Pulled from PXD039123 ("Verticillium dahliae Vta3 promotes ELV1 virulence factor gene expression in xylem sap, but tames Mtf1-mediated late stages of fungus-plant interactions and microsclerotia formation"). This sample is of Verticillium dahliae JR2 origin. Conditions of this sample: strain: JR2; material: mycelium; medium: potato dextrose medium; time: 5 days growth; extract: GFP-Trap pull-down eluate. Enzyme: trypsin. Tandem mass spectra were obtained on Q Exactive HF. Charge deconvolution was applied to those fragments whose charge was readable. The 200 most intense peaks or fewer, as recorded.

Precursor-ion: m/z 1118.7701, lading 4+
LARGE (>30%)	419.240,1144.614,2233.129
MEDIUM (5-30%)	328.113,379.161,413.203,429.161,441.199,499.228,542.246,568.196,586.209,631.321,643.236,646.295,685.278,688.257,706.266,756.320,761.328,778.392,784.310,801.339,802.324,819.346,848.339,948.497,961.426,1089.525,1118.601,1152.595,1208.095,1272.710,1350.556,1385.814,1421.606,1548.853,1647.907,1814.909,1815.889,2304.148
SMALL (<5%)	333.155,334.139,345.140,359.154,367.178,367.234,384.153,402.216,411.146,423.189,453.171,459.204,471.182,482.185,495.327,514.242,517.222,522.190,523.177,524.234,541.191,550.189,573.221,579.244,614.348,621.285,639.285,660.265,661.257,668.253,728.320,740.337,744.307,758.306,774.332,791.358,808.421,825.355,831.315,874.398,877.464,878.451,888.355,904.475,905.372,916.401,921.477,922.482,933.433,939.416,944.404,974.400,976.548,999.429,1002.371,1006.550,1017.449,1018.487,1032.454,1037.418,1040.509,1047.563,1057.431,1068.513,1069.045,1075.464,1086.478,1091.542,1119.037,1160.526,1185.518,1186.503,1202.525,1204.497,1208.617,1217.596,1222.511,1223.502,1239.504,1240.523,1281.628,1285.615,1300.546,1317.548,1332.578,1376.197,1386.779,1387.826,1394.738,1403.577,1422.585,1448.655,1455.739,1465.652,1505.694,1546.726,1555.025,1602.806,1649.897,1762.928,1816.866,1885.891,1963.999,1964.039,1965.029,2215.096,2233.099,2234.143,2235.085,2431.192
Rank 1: [Carbamidomethyl]-GYTPDDLPTWNFDGSSTEQAPGDNSDVYLKPVAVFPDPFR (35%); or something else (65%)
Measured neutral mass: 4471.051 Da
Fragment ions: 419.240 (y3+), 631.321 (y5+), 778.392 (y6+), 877.464 (y7+), 948.497 (y8+), 1047.563 (y9+), 1144.614 (y10+), 1272.710 (y11+), 1385.814 (y12+), 1548.853 (y13+), 1647.907 (y14+), 1762.928 (y15+), 1964.039 (y17+), 2233.129 (y20+), 2304.148 (y21+), 1152.595 (y21++), 379.161 (b3+), 706.266 (b6+), 819.346 (b7+), 916.401 (b8+), 1017.449 (b9+), 1317.548 (b11+), 402.216 (y3-NH3+), 2215.096 (y20-H2O+), 1208.095 (y22-NH3++), 573.221 (b5-H2O+), 688.257 (b6-H2O+), 801.339 (b7-H2O+), 999.429 (b9-H2O+), 1185.518 (b10-H2O+), 1300.546 (b11-NH3+), 791.358 (a7+), 328.113 (int(PDD)), 359.154 (int(TEQ)), 367.234 (int(PVAV)), 384.153 (int(PGDN)), 429.161 (int(TPDD)), 441.199 (int(PDDL)), 471.182 (int(PGDNS)), 499.228 (int(PTWN)), 586.209 (int(PGDNSD)), 646.295 (int(PTWNF)), 761.328 (int(PTWNFD)), 1965.029 (y17+ M+1), 2234.143 (y20+ M+1)